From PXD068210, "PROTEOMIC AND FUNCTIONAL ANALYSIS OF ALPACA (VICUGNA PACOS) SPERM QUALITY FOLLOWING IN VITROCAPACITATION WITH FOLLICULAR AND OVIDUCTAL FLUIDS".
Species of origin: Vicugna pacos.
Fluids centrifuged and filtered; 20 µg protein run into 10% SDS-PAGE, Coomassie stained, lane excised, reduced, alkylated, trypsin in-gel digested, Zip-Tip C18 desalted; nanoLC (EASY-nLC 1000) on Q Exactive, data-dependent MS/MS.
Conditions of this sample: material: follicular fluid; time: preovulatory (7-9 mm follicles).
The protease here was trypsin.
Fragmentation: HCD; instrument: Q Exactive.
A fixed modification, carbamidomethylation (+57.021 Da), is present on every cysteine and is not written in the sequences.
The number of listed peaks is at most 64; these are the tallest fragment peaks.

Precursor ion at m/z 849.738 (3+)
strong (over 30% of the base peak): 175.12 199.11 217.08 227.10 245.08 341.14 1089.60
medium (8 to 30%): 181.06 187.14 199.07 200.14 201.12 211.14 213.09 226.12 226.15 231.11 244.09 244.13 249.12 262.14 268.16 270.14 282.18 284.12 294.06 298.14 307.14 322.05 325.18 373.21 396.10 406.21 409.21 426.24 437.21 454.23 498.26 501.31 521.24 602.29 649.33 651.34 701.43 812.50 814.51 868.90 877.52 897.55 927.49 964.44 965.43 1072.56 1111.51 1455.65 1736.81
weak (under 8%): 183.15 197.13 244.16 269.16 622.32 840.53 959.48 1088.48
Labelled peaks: 307.14 y2 | 406.21 y3 | 521.24 y4 | 649.33 y5 | 964.44 y8 | 1111.51 y9 | 1455.65 y12 | 1736.81 y15 | 868.90 y15^2 | 245.08 b2 | 437.21 b4-18 | 217.08 a2 | 282.18 internal-LPA | 325.18 internal-NLP | 341.14 internal-PEN | 454.23 internal-IPEN | 498.26 internal-PAITD | 622.32 internal-PENLPA
Plausible peptides: {"DEIPENLPAITDQFAEDKDVCK": "90%"}
Mods: only the fixed ones | Molecular formula: C109H171N27O41S | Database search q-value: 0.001 | Species: Vicugna pacos | Measured neutral mass: 2546.192 Da